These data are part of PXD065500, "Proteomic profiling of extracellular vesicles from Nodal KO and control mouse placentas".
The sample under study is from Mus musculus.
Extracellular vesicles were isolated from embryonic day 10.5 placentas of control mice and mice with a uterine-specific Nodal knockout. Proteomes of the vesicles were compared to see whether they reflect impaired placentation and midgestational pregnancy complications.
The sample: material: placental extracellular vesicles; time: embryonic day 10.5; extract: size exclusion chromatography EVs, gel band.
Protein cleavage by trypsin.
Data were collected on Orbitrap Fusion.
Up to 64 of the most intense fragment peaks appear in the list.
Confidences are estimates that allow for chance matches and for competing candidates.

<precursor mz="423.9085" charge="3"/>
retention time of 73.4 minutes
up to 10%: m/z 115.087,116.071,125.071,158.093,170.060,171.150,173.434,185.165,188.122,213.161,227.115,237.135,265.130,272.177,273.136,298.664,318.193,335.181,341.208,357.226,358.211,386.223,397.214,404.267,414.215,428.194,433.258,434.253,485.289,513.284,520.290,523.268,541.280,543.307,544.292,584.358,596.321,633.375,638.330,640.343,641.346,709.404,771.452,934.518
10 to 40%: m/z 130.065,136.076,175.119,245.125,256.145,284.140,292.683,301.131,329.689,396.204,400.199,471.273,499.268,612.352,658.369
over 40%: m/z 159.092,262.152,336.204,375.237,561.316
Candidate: VVHYLPWISR
Confidence in the match: 99%
Mods: none
Calculated monoisotopic mass: 1268.7030 Da
Share of listed intensity explained: 81%
Cleavages seen: 7 of 9
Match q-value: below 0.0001
Protein match: Granzyme F (Gzmf, P08883)
Position in protein: 234-243
Observed mass: 1268.704 Da
Fragment matches: 175.119 [y1], 262.152 [y2], 375.237 [y3], 188.122 [y3 2+], 561.316 [y4], 658.369 [y5], 329.689 [y5 2+], 771.452 [y6], 934.518 [y7], 336.204 [b3], 499.268 [b4], 612.352 [b5], 709.404 [b6], 158.093 [y1-NH3], 245.125 [y2-NH3], 357.226 [y3-H2O], 358.211 [y3-NH3], 543.307 [y4-H2O], 544.292 [y4-NH3], 641.346 [y5-NH3], 318.193 [b3-H2O], 171.150 [a2], 471.273 [a4], 584.358 [a5], 237.135 [int(VH)], 256.145 [int(PW-CO)], 273.136 [int(HY-CO)], 284.140 [int(PW)], 301.131 [int(HY)], 400.199 [int(VHY)], 414.215 [int(HYL)], 513.284 [int(VHYL)], 136.076 [immonium Y], 159.092 [immonium W]